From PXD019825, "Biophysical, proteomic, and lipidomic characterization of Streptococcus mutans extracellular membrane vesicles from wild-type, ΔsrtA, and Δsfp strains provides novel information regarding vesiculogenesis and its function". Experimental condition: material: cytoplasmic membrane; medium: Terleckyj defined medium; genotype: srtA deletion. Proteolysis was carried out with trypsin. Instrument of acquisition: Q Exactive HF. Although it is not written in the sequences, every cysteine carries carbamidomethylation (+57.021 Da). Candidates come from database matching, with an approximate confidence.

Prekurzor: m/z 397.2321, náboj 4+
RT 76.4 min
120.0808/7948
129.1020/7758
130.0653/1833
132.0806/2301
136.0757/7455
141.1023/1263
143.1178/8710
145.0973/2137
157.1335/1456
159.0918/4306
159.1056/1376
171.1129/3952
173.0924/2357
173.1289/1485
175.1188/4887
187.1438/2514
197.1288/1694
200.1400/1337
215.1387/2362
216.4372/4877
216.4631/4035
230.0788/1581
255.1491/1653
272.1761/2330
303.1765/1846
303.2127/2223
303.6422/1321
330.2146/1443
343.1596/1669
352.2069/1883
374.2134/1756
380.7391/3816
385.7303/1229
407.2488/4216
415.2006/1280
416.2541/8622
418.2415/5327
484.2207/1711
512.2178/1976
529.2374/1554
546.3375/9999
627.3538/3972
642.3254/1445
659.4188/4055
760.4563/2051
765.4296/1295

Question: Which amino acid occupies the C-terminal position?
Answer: Lysine, symbol K.

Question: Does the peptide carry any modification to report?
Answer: No.

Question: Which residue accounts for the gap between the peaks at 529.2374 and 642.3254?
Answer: Gap: 113.0880 | Match: leucine or isoleucine (L/I) | Residue mass: 113.0841

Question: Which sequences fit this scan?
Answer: WLDNLIATIKDRK, confident

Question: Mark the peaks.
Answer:
546.3375,y4+
416.2541,y7++
129.1020,y1-H2O+
418.2415,y3+
159.0918,imm. W
407.2488,y7-H2O++
659.4188,y5+
380.7391,y6++
272.1761,a2+
303.2127,y2+
760.4563,y6+
512.2178,b4-NH3+
343.1596,int. LDN
529.2374,b4+
642.3254,b5+
330.2146,y5++
415.2006,b3+

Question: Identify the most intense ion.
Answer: m/z 546.3375: y4+, the last 4 residues (KDRK), charge 1+.

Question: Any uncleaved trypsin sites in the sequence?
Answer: The number of missed sites is 2: after K10 and R12.

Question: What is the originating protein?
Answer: DegV family protein (IGS65_005035, A0AAX1JZH6), residues 212 to 224.